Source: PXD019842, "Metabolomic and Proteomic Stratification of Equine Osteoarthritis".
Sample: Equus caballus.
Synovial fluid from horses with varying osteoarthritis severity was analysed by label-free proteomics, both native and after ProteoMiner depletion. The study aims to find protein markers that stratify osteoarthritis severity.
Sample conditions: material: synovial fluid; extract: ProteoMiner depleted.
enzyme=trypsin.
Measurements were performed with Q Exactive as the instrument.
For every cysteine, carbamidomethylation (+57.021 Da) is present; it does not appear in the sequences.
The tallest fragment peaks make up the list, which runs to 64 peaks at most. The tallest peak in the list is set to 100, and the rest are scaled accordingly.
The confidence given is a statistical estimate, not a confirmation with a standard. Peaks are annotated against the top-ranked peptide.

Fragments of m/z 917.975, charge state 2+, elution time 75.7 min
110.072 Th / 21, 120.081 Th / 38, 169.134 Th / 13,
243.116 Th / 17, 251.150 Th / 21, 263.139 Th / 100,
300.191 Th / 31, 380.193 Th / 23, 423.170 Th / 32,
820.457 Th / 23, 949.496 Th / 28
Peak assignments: 263.139 = y2; 423.170 = y3; 251.150 = b2; 380.193 = b3; 820.457 = b7; 949.496 = b8; 110.072 = immonium H; 120.081 = immonium F
Sequence: IHEVLDLEPLGPVCPF
Est. probability: 0.90
Modifications: only the fixed ones
Matched intensity: 82%
Species: Equus caballus